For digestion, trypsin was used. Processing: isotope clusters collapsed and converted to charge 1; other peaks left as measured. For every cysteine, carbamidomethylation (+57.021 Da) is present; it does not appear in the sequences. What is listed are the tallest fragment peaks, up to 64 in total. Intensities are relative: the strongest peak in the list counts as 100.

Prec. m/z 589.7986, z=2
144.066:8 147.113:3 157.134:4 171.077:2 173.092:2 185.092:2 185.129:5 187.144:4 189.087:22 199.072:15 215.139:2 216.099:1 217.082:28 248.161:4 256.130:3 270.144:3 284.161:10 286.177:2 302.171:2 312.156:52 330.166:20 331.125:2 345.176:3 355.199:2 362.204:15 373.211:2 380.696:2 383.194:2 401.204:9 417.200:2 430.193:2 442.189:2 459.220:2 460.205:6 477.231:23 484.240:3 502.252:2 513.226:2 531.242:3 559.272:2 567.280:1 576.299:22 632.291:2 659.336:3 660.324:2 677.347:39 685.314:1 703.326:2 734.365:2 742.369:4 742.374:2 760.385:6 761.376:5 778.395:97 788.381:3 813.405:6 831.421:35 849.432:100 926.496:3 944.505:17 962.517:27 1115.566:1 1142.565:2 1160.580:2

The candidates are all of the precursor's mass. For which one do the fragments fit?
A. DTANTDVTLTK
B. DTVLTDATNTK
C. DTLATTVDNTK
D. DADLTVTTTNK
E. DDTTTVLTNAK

DTLATTVDNTK, candidate C. The b and y ion matches total 4 for A, 5 for B, 13 for C, 2 for D and 1 for E.

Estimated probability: 99%
Interpreted peaks: [(147.113, "y_1"), (157.134, "int LA-CO"), (173.092, "int AT"), (185.129, "int LA"), (187.144, "int TL-CO"), (189.087, "a_2"), (199.072, "b_2-H2O"), (215.139, "int TL"), (216.099, "int NT"), (217.082, "b_2"), (248.161, "y_2"), (286.177, "int TLA"), (302.171, "a_3"), (312.156, "b_3-H2O"), (330.166, "b_3"), (331.125, "int DNT"), (345.176, "y_3-NH3"), (362.204, "y_3"), (373.211, "a_4"), (380.696, "y_7-H2O²⁺"), (383.194, "b_4-H2O"), (401.204, "b_4"), (417.200, "int TTVD"), (430.193, "int TVDN"), (459.220, "y_4-H2O"), (460.205, "y_4-NH3"), (477.231, "y_4"), (484.240, "b_5-H2O"), (502.252, "b_5"), (559.272, "y_5-NH3"), (576.299, "y_5"), (659.336, "y_6-H2O"), (660.324, "y_6-NH3"), (677.347, "y_6"), (760.385, "y_7-H2O"), (761.376, "y_7-NH3"), (778.395, "y_7"), (831.421, "y_8-H2O"), (849.432, "y_8"), (944.505, "y_9-H2O"), (962.517, "y_9")]